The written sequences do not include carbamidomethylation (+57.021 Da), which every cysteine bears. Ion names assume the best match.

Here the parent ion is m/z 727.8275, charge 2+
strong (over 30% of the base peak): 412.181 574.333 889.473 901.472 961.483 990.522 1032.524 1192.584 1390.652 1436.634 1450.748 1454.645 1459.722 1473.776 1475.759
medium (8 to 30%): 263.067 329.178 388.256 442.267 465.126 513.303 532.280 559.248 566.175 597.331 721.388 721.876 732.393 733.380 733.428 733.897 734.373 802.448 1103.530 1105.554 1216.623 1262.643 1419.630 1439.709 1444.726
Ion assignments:
1454.65	prec
1192.58	y10
990.52	y8
889.47	y7
574.33	y4
1105.55	y9
263.07	b2
566.18	b5
465.13	b4
802.45	y6
388.26	y3
Candidate peptides:
  DM[+15.9949]SDTSDLWQIK (0.99)
Formula: C61H95N15O24S
Mass error: +0.6 ppm
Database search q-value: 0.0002
Protein: Anaphase-promoting complex subunit 1 (Anapc1, P53995)
Stretches of unproven order: D1-M2, D7-L8, Q10-K12

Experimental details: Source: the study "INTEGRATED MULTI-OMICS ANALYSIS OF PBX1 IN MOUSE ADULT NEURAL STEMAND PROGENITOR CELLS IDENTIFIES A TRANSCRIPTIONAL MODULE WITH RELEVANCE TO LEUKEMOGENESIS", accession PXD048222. Species sampled: Mus musculus. Proteins were cut into peptides with trypsin. Data were collected on timsTOF Pro 2. Charge deconvolution was applied to those fragments whose charge was readable.